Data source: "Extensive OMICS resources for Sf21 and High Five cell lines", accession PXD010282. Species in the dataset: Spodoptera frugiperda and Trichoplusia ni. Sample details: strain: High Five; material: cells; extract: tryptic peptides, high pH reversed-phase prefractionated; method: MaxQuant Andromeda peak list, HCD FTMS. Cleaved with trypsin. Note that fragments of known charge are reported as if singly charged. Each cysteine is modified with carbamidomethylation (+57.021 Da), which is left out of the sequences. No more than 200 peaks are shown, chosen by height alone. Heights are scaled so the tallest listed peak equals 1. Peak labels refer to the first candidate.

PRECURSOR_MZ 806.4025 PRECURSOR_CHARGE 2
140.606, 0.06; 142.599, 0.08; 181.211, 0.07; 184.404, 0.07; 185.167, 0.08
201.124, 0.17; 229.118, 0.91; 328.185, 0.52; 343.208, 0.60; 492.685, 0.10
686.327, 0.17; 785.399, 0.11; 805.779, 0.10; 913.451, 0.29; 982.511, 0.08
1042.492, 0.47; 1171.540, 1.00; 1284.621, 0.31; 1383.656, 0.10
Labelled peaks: 343.21 (y3+ +PAR) | 686.33 (y6+ +NND) | 785.40 (y7+ +V) | 913.45 (y8+ +Q) | 1042.49 (y9+ +E) | 1171.54 (y10+ +E) | 1284.62 (y11+ +I) | 229.12 (b2+ +VE) | 328.19 (b3+ +V) | 201.12 (a2+)
Peptide: VEVIEEQVNNDPAR - 99%
Modifications: none
Monoisotopic mass: 1610.7900 Da
Mass error: +0.3 ppm
Matched intensity: 86%
Backbone bonds with an ion: 8 of 13
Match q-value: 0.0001
Protein match: Conserved oligomeric Golgi complex subunit 3 (LOC113496363, A0A7E5VSN1)
Residues: 401-414